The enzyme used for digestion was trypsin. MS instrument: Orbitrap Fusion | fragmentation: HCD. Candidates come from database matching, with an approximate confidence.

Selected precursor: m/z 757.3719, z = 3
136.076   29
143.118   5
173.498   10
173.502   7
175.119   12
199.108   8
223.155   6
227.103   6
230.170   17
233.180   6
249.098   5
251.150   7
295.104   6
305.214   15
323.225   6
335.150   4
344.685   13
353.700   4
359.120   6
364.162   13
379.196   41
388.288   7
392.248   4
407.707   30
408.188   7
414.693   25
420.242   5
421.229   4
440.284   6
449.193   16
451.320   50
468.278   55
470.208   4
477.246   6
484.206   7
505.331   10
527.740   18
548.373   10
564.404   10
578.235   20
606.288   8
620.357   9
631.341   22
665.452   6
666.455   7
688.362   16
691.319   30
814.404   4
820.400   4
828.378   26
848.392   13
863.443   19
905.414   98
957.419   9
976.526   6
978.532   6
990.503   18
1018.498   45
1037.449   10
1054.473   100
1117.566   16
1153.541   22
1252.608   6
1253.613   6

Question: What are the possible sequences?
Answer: (+304.21)-YYGC(+57.02)GLVVPEHLENC(+57.02)R [99%]

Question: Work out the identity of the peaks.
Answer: {"y_1 +R": 175.119, "y_2 +C(+57.02)": 335.150, "y_3 +N": 449.193, "y_4 +E": 578.235, "y_5 +L": 691.319, "y_6 +H": 828.378, "y_6²⁺": 414.693, "y_7 +E": 957.419, "y_8 +P": 1054.473, "y_8²⁺": 527.740, "y_9 +V": 1153.541, "y_10 +V": 1252.608, "b_1 +(+304.21)-Y": 468.278, "b_2 +Y": 631.341, "b_3 +G": 688.362, "b_4 +C(+57.02)": 848.392, "b_5 +G": 905.414, "b_6 +L": 1018.498, "b_7 +V": 1117.566, "y_7-H2O²⁺": 470.208, "y_8-NH3": 1037.449, "a_1": 440.284, "a_4": 820.400, "a_6": 990.503, "internal PE-CO": 199.108, "internal HL-CO": 223.155, "internal PE": 227.103, "internal HL": 251.150, "internal PEH": 364.162, "internal PEHL": 477.246, "internal PEHLE": 606.288, "immonium Y": 136.076, "tag ion": 305.214, "y_10+i": 1253.613}

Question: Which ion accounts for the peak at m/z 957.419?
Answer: The ion observed at m/z 957.419 is y_7. It represents the last 7 residues (EHLENCR), charge 1+.

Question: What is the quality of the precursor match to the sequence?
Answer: By calculation the m/z is 757.3721, which means an error of -0.3 ppm.